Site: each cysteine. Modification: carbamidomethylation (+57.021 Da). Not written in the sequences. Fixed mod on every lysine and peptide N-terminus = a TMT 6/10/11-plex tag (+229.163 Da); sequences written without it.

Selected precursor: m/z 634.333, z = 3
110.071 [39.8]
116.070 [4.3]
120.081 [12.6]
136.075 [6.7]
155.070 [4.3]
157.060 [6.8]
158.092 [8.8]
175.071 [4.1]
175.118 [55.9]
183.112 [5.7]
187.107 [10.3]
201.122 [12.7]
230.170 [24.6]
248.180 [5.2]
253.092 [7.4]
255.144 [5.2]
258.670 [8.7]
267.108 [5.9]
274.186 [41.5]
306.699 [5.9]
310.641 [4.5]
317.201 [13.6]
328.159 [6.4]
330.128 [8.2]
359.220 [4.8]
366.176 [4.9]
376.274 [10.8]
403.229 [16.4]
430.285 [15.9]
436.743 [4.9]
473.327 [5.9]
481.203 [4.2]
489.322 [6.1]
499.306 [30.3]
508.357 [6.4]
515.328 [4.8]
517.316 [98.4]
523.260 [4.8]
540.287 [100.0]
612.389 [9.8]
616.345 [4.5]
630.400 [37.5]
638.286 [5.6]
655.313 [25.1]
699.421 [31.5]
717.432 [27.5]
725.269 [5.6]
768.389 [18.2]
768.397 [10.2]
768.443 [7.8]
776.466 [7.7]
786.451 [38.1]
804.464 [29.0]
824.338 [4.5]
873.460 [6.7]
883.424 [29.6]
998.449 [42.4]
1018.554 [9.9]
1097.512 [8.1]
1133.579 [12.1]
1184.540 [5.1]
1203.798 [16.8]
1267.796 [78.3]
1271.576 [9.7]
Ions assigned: 110.071 = H immonium; 157.060 = internal SS-H2O; 158.092 = y1-NH3; 175.071 = internal SS; 175.118 = y1; 183.112 = internal LS-H2O; 187.107 = internal SV; 201.122 = internal LS; 230.170 = whole tag; 253.092 = internal DH; 267.108 = internal HE; 274.186 = y2; 317.201 = b1; 328.159 = y5^2; 330.128 = internal VDD; 366.176 = internal LDH; 403.229 = y3; 430.285 = b2; 481.203 = internal DLDH; 489.322 = a3; 499.306 = b3-H2O; 517.316 = b3; 523.260 = y4-NH3; 540.287 = y4; 612.389 = b4-H2O; 630.400 = b4; 638.286 = y5-NH3; 655.313 = y5; 699.421 = b5-H2O; 717.432 = b5; 768.397 = y6; 776.466 = a6; 786.451 = b6-H2O; 804.464 = b6; 883.424 = y7; 998.449 = y8; 1018.554 = b8; 1097.512 = y9; 1133.579 = b9; 1184.540 = y10; 1271.576 = y11
Ranking: {"SLSISSVDDLDHEVR": "confident"}
PTMs: only the fixed ones; Formula: C77[13C]4H134N21[15N]O30; Monoisotopic mass: 1899.9741 Da; Share of listed intensity explained: 79%; Bond coverage: 14 of 14; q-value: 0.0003; Species: Nematostella vectensis

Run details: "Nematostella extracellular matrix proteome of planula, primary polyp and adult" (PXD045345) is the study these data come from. The specimen is from Nematostella vectensis. The protease used was trypsin. Measurements were performed with Q Exactive as the instrument.